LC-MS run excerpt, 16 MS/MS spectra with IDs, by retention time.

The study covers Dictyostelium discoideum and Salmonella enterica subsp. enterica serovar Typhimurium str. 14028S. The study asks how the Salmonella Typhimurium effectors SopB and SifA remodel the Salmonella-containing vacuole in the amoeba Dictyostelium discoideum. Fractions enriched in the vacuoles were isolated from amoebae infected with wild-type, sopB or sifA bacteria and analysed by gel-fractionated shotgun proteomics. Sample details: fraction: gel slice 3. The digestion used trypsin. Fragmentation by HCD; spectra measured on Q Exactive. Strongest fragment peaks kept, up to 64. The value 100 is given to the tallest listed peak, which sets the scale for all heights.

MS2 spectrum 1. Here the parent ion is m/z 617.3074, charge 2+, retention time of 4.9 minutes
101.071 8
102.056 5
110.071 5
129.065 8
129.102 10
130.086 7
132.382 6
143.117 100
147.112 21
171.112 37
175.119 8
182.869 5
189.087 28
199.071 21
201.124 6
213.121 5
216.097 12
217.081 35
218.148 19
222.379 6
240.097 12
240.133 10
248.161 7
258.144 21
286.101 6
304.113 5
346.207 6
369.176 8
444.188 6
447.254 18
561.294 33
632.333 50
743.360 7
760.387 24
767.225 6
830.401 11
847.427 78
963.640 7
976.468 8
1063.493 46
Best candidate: GLSESQANTQAK - 0.99
Precursor mass error: +0.4 ppm
Bonds covered: 10 of 11
From protein: Uncharacterized protein (DDB_G0291175, Q54F09)
Measured neutral mass: 1232.600 Da
Ions assigned: imm(Q) (101.071), imm(E) (102.056), y(1)-H2O (129.102), y(1)-NH3 (130.086), a(2) (143.117), y(1) (147.112), b(2) (171.112), int(SE-CO) (189.087), int(SE-H2O) (199.071), y(2)-NH3 (201.124), int(SQ) (216.097), int(SE) (217.081), y(2) (218.148), b(3)-H2O (240.133), b(3) (258.144), int(SES-H2O) (286.101), int(SES) (304.113), y(3) (346.207), b(4)-H2O (369.176), y(4) (447.254), y(5) (561.294), y(6) (632.333), y(7)-NH3 (743.360), y(7) (760.387), y(8)-NH3 (830.401), y(8) (847.427), y(9) (976.468), y(10) (1063.493)

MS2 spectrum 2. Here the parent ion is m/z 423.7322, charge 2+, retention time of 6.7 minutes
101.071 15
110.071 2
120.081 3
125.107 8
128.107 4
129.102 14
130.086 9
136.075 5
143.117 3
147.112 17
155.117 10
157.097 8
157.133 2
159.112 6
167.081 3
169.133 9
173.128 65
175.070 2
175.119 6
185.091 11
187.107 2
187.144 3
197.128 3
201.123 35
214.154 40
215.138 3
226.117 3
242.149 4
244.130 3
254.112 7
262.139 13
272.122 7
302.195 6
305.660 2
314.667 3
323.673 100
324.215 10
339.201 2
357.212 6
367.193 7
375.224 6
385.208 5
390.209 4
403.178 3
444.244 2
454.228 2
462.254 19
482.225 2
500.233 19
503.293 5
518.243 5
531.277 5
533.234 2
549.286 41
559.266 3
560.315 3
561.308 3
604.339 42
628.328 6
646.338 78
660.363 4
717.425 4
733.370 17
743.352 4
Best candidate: LSPSSLDK - 0.99
Precursor mass error: +0.5 ppm
Bonds covered: 7 of 7
From protein: Tetratricopeptide-like helical domain-containing protein (DDB_G0275075, Q869X1)
Measured neutral mass: 845.450 Da
Ions assigned: y(1)-H2O (129.102), y(1)-NH3 (130.086), y(1) (147.112), int(SP-CO) (157.097), int(SP-H2O) (167.081), a(2) (173.128), int(SS) (175.070), int(SP) (185.091), b(2) (201.123), y(2)-H2O (244.130), int(SPS-H2O) (254.112), y(2) (262.139), int(SPS) (272.122), y(6)-H2O 2+ (314.667), y(6) 2+ (323.673), y(3)-H2O (357.212), y(3) (375.224), b(4) (385.208), int(SSLD) (403.178), y(4)-H2O (444.244), b(5)-H2O (454.228), y(4) (462.254), int(PSSLD) (500.233), y(5)-H2O (531.277), y(5) (549.286), y(6)-H2O (628.328), y(6) (646.338), y(7) (733.370)

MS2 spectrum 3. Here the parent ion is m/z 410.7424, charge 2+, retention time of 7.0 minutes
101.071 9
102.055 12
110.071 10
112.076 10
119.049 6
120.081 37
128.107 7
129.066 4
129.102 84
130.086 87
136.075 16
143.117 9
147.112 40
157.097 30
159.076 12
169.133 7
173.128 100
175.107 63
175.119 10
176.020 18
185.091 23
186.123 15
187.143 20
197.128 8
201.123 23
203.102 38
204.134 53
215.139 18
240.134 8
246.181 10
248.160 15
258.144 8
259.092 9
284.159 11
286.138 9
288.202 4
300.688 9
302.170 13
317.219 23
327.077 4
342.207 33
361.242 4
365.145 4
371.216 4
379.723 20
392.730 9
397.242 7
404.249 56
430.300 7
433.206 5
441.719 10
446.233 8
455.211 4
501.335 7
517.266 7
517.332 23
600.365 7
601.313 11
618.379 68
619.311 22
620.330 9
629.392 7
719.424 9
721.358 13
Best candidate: TTTISIGK - 0.99
Precursor mass error: +0.1 ppm
Bonds covered: 7 of 7
From protein: PH domain-containing protein (DDB_G0271552, Q86JG3)
Measured neutral mass: 819.470 Da
Ions assigned: y(1)-H2O (129.102), y(1)-NH3 (130.086), y(1) (147.112), int(IS-CO) (173.128), a(2) (175.107), b(2)-H2O (185.091), y(2)-H2O (186.123), int(TI-CO) (187.143), int(TI-H2O) (197.128), int(IS) (201.123), b(2) (203.102), y(2) (204.134), int(TI) (215.139), int(SIG-H2O) (240.134), int(SIG) (258.144), int(TIS-H2O) (284.159), b(3)-H2O (286.138), y(6)-H2O 2+ (300.688), int(TIS) (302.170), y(3) (317.219), y(4) (404.249), y(5) (517.332), y(6)-H2O (600.365), y(6) (618.379), y(7) (719.424)

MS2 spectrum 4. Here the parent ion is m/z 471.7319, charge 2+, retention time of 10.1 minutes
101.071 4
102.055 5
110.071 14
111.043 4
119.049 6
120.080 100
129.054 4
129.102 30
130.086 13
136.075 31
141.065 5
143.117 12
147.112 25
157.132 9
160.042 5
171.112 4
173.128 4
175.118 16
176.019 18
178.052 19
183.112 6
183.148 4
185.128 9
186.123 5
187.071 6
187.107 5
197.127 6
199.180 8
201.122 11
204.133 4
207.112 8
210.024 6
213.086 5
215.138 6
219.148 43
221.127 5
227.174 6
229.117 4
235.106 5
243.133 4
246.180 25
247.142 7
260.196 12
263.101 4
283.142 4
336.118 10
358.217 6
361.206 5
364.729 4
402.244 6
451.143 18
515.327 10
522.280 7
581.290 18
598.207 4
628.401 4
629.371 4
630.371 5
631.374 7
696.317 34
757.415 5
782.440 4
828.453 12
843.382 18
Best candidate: VFDGYDVK - 0.99
Precursor mass error: -0.2 ppm
Bonds covered: 6 of 7
Measured neutral mass: 941.449 Da
Ions assigned: imm(F) (120.080), y(1)-H2O (129.102), y(1)-NH3 (130.086), imm(Y) (136.075), y(1) (147.112), a(2) (219.148), int(FD-CO) (235.106), y(2) (246.180), b(2) (247.142), int(FD) (263.101), int(DGY) (336.118), y(3) (361.206), int(DGYD) (451.143), y(5) (581.290), y(6) (696.317), y(7) (843.382)

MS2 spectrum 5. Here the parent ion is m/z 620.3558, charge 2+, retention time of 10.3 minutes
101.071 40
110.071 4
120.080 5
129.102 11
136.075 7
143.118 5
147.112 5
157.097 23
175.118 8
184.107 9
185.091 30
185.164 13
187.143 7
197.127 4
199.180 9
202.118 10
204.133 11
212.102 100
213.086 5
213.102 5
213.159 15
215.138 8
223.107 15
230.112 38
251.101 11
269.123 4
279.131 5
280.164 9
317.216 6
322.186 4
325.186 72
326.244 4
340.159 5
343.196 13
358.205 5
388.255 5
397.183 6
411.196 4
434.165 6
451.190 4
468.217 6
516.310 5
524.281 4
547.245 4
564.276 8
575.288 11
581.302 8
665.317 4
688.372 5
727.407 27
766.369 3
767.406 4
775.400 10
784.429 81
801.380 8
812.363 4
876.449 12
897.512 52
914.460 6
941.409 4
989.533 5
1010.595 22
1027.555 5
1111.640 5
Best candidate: LVILNGAGGSPNK - 0.90
Precursor mass error: -1.0 ppm
Bonds covered: 5 of 12
From protein: Leucine-rich repeat-containing protein (DDB_G0293308, Q54C01)
Measured neutral mass: 1238.697 Da
Ions assigned: y(1)-H2O (129.102), y(1) (147.112), a(2) (185.164), b(2) (213.159), b(3) (326.244), y(3) (358.205), y(9) (801.380), y(10) (914.460), y(11) (1027.555)
Another precursor seems to contribute: SYLTSIGQSQR, 2+, precursor 620.32. Ions: y(1) (175.118), b(2) (251.101), y(5) (575.288), y(6) (688.372), y(7) (775.400), y(8) (876.449), y(9) (989.533)

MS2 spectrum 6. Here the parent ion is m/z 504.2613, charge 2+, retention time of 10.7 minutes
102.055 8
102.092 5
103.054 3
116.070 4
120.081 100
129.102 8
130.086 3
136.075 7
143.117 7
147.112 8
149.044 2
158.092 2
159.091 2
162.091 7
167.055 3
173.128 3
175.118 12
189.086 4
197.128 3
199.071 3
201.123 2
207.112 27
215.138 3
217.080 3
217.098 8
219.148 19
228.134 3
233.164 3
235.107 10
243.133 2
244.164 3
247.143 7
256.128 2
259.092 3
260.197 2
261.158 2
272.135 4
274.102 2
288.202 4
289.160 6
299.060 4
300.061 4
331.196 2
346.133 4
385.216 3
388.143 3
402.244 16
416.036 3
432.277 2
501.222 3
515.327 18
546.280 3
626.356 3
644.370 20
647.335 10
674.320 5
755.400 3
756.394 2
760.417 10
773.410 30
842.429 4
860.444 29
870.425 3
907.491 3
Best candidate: FSEEILNR - 0.99
Precursor mass error: -0.3 ppm
Bonds covered: 7 of 7
From protein: DOCK family protein (zizB, Q54CA8)
Measured neutral mass: 1006.508 Da
Ions assigned: imm(E) (102.055), imm(F) (120.081), y(1)-NH3 (158.092), y(1) (175.118), int(SE-CO) (189.086), int(SE-H2O) (199.071), a(2) (207.112), int(EI-CO) (215.138), int(SE) (217.080), b(2)-H2O (217.098), int(LN) (228.134), b(2) (235.107), int(EI) (243.133), int(EE) (259.092), y(2)-NH3 (272.135), y(2) (289.160), y(3)-NH3 (385.216), y(3) (402.244), y(4) (515.327), y(5)-H2O (626.356), y(5) (644.370), y(6)-H2O (755.400), y(6) (773.410), y(7)-H2O (842.429), y(7) (860.444)

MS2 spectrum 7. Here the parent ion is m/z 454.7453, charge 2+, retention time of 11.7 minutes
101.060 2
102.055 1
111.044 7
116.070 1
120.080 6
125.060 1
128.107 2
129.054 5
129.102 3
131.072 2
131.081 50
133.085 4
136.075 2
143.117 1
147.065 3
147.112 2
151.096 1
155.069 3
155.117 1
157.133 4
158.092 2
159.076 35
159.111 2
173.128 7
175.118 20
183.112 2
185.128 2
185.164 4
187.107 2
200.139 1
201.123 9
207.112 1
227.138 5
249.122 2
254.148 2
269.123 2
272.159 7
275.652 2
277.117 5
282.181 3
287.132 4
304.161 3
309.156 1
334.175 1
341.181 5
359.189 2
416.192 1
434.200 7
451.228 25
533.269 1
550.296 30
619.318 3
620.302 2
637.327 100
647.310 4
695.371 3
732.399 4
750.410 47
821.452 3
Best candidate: SALSVFER - 0.99
Precursor mass error: -0.3 ppm
Bonds covered: 7 of 7
From protein: Tetratricopeptide-like helical domain-containing protein (DDB_G0275075, Q869X1)
Measured neutral mass: 907.476 Da
Ions assigned: imm(E) (102.055), imm(F) (120.080), a(2) (131.081), int(AL-CO) (157.133), y(1)-NH3 (158.092), b(2) (159.076), int(SV-CO) (159.111), int(LS-CO) (173.128), y(1) (175.118), int(LS-H2O) (183.112), int(AL) (185.128), int(SV) (187.107), int(LS) (201.123), int(FE-CO) (249.122), b(3)-H2O (254.148), b(3) (272.159), y(4) 2+ (275.652), int(FE) (277.117), y(2)-NH3 (287.132), y(2) (304.161), int(SVF) (334.175), b(4)-H2O (341.181), b(4) (359.189), y(3)-NH3 (434.200), y(3) (451.228), y(4)-NH3 (533.269), y(4) (550.296), y(5)-H2O (619.318), y(5)-NH3 (620.302), y(5) (637.327), y(6)-H2O (732.399), y(6) (750.410), y(7) (821.452)

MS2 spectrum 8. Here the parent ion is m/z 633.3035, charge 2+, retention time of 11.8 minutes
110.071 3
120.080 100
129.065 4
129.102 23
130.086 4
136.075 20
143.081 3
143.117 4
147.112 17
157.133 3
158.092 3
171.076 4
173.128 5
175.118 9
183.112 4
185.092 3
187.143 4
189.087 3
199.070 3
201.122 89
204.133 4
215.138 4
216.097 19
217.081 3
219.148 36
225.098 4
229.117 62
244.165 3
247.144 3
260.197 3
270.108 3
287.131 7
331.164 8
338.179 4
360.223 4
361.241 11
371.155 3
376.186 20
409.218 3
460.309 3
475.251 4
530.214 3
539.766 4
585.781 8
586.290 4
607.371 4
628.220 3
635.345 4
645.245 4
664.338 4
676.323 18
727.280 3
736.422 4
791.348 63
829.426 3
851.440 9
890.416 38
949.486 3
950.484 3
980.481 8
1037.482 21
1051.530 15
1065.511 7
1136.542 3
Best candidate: DLFVDSNDNVK - 0.99
Precursor mass error: -0.9 ppm
Bonds covered: 7 of 10
From protein: EGF-like domain-containing protein (DDB_G0295675, B0G165)
Measured neutral mass: 1264.592 Da
Ions assigned: imm(F) (120.080), y(1)-H2O (129.102), y(1)-NH3 (130.086), y(1) (147.112), a(2) (201.122), int(FV-CO) (219.148), b(2) (229.117), int(FV) (247.144), y(3) (360.223), b(3) (376.186), b(4) (475.251), y(6) (676.323), b(7) (791.348), y(8) (890.416), y(9) (1037.482)

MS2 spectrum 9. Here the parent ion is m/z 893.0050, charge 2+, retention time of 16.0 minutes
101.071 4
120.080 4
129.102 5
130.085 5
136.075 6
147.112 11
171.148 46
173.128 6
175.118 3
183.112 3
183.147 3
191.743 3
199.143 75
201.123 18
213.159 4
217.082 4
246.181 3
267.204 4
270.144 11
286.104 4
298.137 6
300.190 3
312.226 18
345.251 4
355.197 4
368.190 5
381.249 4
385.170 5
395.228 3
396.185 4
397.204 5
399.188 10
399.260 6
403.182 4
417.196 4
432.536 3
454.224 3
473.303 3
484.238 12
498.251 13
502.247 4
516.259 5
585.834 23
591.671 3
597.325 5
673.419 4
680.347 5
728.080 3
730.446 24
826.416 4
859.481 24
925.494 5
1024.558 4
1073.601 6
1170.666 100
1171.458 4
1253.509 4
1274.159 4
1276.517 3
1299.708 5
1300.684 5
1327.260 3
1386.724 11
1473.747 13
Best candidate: VVISSEPTIEGSLQVVK - 0.99
Precursor mass error: +1.3 ppm
Bonds covered: 13 of 16
From protein: HAT repeat-containing protein (DDB_G0290181, Q54GG4)
Measured neutral mass: 1783.995 Da
Ions assigned: imm(Q) (101.071), y(1)-H2O (129.102), y(1)-NH3 (130.085), y(1) (147.112), a(2) (171.148), int(IS-CO) (173.128), int(IS-H2O) (183.112), b(2) (199.143), int(IS) (201.123), int(VI) (213.159), int(SE) (217.082), y(2) (246.181), int(VIS) (300.190), b(3) (312.226), y(3) (345.251), b(4)-H2O (381.249), b(4) (399.260), int(ISSE) (417.196), y(4) (473.303), int(PTIEG) (498.251), y(11) 2+ (585.834), b(6)-H2O (597.325), y(6) (673.419), y(7) (730.446), y(8) (859.481), y(10) (1073.601), y(11) (1170.666), y(12) (1299.708), y(13) (1386.724), y(14) (1473.747)

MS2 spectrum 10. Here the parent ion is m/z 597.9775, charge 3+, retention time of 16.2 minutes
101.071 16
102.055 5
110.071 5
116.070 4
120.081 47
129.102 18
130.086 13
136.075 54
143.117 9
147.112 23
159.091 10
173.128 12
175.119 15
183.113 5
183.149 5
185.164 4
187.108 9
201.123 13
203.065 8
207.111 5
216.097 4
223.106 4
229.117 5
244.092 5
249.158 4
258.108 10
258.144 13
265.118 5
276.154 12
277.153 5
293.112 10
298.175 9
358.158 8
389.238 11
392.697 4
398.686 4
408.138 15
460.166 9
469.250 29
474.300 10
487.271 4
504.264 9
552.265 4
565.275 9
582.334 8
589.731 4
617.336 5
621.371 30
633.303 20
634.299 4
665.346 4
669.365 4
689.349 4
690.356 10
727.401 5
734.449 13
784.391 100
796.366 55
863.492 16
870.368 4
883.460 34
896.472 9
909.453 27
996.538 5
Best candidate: RPTNLSDVLYEDLEK - 0.99
Precursor mass error: +3.1 ppm
Bonds covered: 11 of 14
From protein: TPR repeat-containing protein DDB_G0287407 (DDB_G0287407, Q54KD0)
Measured neutral mass: 1790.911 Da
Ions assigned: imm(E) (102.055), y(1)-H2O (129.102), y(1)-NH3 (130.086), imm(Y) (136.075), y(1) (147.112), int(LS-CO) (173.128), int(LS-H2O) (183.113), int(LS) (201.123), int(SD) (203.065), int(TN) (216.097), int(DL) (229.117), int(LY-CO) (249.158), y(2)-H2O (258.144), int(YE-CO) (265.118), y(2) (276.154), int(LY) (277.153), int(YE) (293.112), int(EDL) (358.158), y(3) (389.238), b(7) 2+ (392.697), y(6) 2+ (398.686), int(YED) (408.138), b(4) (469.250), y(4) (504.264), b(5) (582.334), y(5) (633.303), b(6) (669.365), b(7) (784.391), y(6) (796.366), b(8) (883.460), y(7) (909.453), b(9) (996.538)

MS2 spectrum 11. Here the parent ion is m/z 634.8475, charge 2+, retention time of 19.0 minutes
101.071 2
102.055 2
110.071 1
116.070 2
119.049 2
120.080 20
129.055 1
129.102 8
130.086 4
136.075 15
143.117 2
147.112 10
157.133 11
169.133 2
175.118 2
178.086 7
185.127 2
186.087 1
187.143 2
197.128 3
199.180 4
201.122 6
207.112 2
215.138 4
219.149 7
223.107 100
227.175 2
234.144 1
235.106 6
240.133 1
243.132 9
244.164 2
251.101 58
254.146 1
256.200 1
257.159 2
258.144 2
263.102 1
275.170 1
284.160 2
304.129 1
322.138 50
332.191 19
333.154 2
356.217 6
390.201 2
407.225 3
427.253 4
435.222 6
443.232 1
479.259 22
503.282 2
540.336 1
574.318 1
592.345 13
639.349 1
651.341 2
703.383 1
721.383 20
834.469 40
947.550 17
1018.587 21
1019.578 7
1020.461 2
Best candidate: SYAIIELFGQK - 0.99
Precursor mass error: -0.6 ppm
Bonds covered: 9 of 10
Measured neutral mass: 1267.680 Da
Ions assigned: imm(Q) (101.071), imm(E) (102.055), imm(F) (120.080), y(1)-H2O (129.102), y(1)-NH3 (130.086), imm(Y) (136.075), y(1) (147.112), int(AI-CO) (157.133), int(AI) (185.127), int(GQ) (186.087), int(II-CO) (199.180), int(YA-CO) (207.112), int(IE-CO) (215.138), a(2) (223.107), int(II) (227.175), int(YA) (235.106), int(IE) (243.132), b(2) (251.101), y(2)-H2O (257.159), y(2)-NH3 (258.144), y(2) (275.170), b(3)-H2O (304.129), b(3) (322.138), y(3) (332.191), int(FGQ) (333.154), int(IIE) (356.217), int(ELF) (390.201), a(4) (407.225), int(AIIE) (427.253), b(4) (435.222), y(4) (479.259), int(IELF) (503.282), y(5) (592.345), y(6) (721.383), y(7) (834.469), y(8) (947.550), y(9) (1018.587)

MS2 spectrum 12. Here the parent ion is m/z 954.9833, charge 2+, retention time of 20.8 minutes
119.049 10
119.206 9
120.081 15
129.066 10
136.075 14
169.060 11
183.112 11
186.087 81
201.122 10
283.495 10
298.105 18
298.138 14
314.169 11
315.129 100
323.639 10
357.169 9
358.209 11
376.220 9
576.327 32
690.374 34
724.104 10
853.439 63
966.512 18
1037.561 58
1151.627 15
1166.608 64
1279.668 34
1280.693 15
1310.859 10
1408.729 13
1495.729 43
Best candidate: GQEVSELEAIYNSLQTK - 0.99
Precursor mass error: +2.3 ppm
Bonds covered: 11 of 16
From protein: Alpha-actinin A (abpA, P05095)
Measured neutral mass: 1907.952 Da
Ions assigned: imm(Y) (136.075), b(2)-NH3 (169.060), int(SL-H2O) (183.112), b(2) (186.087), int(SL) (201.122), b(3)-NH3 (298.105), int(LEA) (314.169), b(3) (315.129), y(3)-H2O (358.209), y(3) (376.220), y(5) (576.327), y(6) (690.374), y(7) (853.439), y(8) (966.512), y(9) (1037.561), y(10) (1166.608), y(11) (1279.668), y(12) (1408.729)

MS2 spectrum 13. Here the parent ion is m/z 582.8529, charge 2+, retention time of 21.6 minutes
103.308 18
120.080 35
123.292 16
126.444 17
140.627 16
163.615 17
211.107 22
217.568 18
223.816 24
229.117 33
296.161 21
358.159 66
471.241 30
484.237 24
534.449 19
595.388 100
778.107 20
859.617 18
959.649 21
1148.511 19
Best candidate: [Acetyl]-SVEIVPLPLR - 0.90
Precursor mass error: -0.1 ppm
Bonds covered: 4 of 9
From protein: Regulator of MON1-CCZ1 complex homolog (DDB_G0286707, Q54LC7)
Measured neutral mass: 1163.691 Da
Ions assigned: b(2)-H2O (211.107), b(2) (229.117), b(3) (358.159), b(4) (471.241), y(5) (595.388)

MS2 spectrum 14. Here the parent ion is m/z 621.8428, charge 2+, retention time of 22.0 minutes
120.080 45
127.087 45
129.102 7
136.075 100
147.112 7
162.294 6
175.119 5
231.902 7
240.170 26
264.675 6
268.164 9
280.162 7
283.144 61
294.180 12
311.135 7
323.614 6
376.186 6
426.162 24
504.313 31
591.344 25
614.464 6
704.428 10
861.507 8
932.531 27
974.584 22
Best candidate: YFDILSPIFK - 0.99
Precursor mass error: +1.2 ppm
Bonds covered: 7 of 9
From protein: Nuclear pore protein (nup93, Q55GW5)
Measured neutral mass: 1241.671 Da
Ions assigned: imm(F) (120.080), y(1)-H2O (129.102), imm(Y) (136.075), y(1) (147.112), a(2) (283.144), y(2) (294.180), b(2) (311.135), int(FDI) (376.186), b(3) (426.162), y(4) (504.313), y(5) (591.344), y(6) (704.428), y(8) (932.531)

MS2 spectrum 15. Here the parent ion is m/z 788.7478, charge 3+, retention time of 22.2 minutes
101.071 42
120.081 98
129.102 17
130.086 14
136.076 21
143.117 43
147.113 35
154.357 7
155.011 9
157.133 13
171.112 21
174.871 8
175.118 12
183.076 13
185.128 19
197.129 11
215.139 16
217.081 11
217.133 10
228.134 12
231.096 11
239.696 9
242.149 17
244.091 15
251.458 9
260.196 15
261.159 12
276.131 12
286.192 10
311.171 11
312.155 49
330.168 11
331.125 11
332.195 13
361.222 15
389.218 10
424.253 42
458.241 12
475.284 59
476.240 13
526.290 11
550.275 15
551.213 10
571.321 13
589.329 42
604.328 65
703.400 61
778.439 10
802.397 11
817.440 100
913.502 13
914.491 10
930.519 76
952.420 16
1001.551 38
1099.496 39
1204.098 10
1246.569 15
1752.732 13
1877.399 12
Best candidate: IGAFSILTETSDQALNVESQLK - 0.99
Precursor mass error: -0.2 ppm
Bonds covered: 12 of 21
From protein: Aspartate aminotransferase, mitochondrial (aatA, Q55F21)
Measured neutral mass: 2363.222 Da
Ions assigned: imm(Q) (101.071), imm(F) (120.081), y(1)-H2O (129.102), y(1)-NH3 (130.086), a(2) (143.117), y(1) (147.113), int(AL-CO) (157.133), b(2) (171.112), int(AL) (185.128), int(LT-H2O) (197.129), int(LT) (215.139), int(ES) (217.081), int(LN) (228.134), int(TE) (231.096), b(3) (242.149), int(DQ) (244.091), y(2) (260.196), int(GAF) (276.131), int(SDQ) (331.125), a(4) (361.222), b(4) (389.218), b(5)-H2O (458.241), y(4) (475.284), b(6)-H2O (571.321), b(6) (589.329), y(5) (604.328), y(6) (703.400), y(7) (817.440), y(8)-NH3 (913.502), b(9)-H2O (914.491), y(8) (930.519), y(9) (1001.551)

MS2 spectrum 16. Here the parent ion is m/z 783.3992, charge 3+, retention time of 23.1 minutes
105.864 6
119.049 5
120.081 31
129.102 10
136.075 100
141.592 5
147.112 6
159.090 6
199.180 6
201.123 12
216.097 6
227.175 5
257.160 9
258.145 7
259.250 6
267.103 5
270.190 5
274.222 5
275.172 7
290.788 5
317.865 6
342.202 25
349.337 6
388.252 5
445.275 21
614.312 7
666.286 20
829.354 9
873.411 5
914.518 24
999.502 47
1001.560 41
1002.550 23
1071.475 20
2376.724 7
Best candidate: M[Oxidation]IQNYYLEYISGADILGLQK - 0.90
Precursor mass error: -0.5 ppm
Bonds covered: 9 of 19
From protein: Nck-associated protein 1 homolog (napA, Q869Q3)
Measured neutral mass: 2347.176 Da
Ions assigned: y(1)-H2O (129.102), imm(Y) (136.075), y(1) (147.112), int(IL-CO) (199.180), int(IS) (201.123), int(SGA) (216.097), int(IL) (227.175), y(2)-H2O (257.160), y(2)-NH3 (258.145), y(2) (275.172), int(DIL) (342.202), y(3) (388.252), y(4) (445.275), b(5) (666.286), b(6) (829.354), y(9) (914.518), y(10) (1001.560), b(8) (1071.475)